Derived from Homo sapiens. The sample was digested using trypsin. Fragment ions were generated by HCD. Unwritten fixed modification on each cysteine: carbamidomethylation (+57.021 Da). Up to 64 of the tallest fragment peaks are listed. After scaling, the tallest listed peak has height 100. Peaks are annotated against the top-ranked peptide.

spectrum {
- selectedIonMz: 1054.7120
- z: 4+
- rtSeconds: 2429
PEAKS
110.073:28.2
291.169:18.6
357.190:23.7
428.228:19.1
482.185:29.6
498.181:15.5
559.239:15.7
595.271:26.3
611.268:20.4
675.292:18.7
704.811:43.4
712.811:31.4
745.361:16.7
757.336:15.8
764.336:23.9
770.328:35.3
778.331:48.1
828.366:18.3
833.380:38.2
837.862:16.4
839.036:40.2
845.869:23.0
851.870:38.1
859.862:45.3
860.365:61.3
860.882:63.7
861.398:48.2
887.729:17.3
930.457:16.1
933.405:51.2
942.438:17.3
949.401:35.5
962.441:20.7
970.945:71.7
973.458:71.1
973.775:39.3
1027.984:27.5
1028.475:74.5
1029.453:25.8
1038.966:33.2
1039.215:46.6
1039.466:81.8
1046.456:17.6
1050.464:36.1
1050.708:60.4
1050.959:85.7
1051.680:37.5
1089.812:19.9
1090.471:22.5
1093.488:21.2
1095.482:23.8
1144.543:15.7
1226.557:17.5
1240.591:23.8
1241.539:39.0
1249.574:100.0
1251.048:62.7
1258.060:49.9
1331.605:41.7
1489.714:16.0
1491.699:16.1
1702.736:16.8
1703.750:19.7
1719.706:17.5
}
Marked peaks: 291.169 y3 +GSK | 428.228 y4 +H | 357.190 y6++ +RE | 1144.543 y10 | 1489.714 y13 +PTF | 745.361 y13++ | 942.438 y17++ | 970.945 y18++ +G | 1093.488 y20++ +MN | 1249.574 y23++ +PSQ | 833.380 y23+++ | 887.729 y24+++ +Y | 482.185 b4 | 595.271 b5 +I | 933.405 b8 +SNH | 704.811 b13++ | 778.331 b14++ +M(+15.99) | 859.862 b15++ +Y | 962.441 y18-NH3++ | 1050.464 precursor-NH3++++ | 110.073 imm H | 860.365 b15++ M+1 | 1050.708 precursor-NH3++++ M+1 | 1050.959 precursor-NH3++++ M+2
Proposed sequence: (+42.01)-MNGHISNHPSSFGM(+15.99)YPSQMNGYGSSPTFSQTDREHGSK, low or (+42.01)-M(+15.99)NGHISNHPSSFGMYPSQMNGYGSSPTFSQTDREHGSK, low
The peaks do not settle the modification site.
From protein: Epidermal growth factor receptor kinase substrate 8 (EPS8, Q12929)
Organism: Homo sapiens
Observed mass: 4214.819 Da